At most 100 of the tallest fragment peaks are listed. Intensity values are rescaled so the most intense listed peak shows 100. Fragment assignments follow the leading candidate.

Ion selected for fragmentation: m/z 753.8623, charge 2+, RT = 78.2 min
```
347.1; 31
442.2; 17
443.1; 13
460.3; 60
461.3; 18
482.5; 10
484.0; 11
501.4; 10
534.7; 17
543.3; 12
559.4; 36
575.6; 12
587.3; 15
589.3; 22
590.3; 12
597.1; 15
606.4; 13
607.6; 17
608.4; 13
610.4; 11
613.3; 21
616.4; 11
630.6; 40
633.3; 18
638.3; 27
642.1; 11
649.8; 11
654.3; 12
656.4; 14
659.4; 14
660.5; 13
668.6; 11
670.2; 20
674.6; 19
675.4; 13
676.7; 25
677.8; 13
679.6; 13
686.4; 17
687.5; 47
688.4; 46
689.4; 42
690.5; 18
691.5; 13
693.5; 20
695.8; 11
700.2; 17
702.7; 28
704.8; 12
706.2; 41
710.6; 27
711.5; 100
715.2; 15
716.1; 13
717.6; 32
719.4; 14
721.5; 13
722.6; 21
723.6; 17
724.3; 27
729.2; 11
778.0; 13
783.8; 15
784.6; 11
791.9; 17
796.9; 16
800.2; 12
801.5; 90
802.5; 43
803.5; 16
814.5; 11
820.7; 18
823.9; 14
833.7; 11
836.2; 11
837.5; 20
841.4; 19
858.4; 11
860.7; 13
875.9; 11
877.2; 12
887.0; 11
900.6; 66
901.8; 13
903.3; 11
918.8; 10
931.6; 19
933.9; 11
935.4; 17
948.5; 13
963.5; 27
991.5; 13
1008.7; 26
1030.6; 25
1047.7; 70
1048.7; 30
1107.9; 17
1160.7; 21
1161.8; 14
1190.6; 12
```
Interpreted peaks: 347.1 -> y3; 559.4 -> y5; 630.6 -> y6; 687.5 -> y7; 801.5 -> y8; 900.6 -> y9; 1047.7 -> y10; 948.5 -> b9; 1160.7 -> b11; 589.3 -> b5-H2O; 460.3 -> b4 or y4; 1030.6 -> y10-NH3 or b10-NH3; 802.5 -> y8 isotope; 901.8 -> y9 isotope; 1048.7 -> y10 isotope; 1161.8 -> b11 isotope
Possible peptides: {"DNTEFVNGAVIGDR": 0.99}
PTMs: none; Molecular formula: C63H99N19O24; Calculated mass: 1505.7110 Da; Matched intensity: 30%; Bonds covered: 7 of 13; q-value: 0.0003; Precursor neutral mass: 1505.710 Da

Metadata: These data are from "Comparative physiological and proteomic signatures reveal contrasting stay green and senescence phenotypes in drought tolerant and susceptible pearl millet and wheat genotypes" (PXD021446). Species listed for the study: Triticum aestivum and [Pennisetum] glaucum subsp. monodii. Conditions of this sample: extract: total protein, SDS-PAGE pre-fractionated, in-gel tryptic digest. The protease here was trypsin. MS/MS on LTQ Orbitrap Elite, fragmentation by CID. MS2 resolution: low (0.5 m/z tolerance).